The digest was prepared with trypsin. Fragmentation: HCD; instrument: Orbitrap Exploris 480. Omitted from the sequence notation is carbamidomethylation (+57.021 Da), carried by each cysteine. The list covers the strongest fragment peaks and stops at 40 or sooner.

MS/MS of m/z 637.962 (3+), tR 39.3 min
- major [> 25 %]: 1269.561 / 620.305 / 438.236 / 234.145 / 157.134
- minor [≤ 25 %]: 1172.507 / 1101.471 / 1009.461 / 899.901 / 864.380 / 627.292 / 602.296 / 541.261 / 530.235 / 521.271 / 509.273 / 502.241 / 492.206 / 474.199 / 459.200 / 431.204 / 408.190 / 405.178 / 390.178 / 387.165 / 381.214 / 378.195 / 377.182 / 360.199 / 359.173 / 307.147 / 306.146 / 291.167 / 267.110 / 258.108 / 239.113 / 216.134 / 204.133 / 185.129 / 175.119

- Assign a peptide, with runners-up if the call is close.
  IAGYTHPAPSSSSDYSSGK - 99%

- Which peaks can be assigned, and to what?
  157.13 [a(2)], 185.13 [b(2)], 204.13 [y(2)], 291.17 [y(3)], 378.20 [y(4)], 459.20 [y(9)^2+], 541.26 [y(5)], 864.38 [y(17)^2+], 899.90 [y(18)^2+], 1101.47 [y(11)], 1172.51 [y(12)], 1269.56 [y(13)]